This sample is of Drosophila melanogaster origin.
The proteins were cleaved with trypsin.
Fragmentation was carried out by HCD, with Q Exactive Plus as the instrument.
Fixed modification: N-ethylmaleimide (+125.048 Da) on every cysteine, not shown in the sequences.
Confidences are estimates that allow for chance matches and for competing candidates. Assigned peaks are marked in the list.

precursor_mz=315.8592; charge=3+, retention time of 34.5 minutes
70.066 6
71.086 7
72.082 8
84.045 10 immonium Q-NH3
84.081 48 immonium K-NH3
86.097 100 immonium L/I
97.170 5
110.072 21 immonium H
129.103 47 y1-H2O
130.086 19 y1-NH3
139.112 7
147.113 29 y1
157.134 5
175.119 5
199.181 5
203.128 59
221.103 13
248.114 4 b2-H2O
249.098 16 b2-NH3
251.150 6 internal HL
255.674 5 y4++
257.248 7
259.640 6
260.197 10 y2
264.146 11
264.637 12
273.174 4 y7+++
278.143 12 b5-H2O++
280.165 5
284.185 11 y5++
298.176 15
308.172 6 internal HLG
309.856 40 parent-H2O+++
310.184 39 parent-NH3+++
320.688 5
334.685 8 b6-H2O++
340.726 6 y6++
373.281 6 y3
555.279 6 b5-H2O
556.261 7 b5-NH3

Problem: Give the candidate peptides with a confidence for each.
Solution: QHLGHLIK (99%)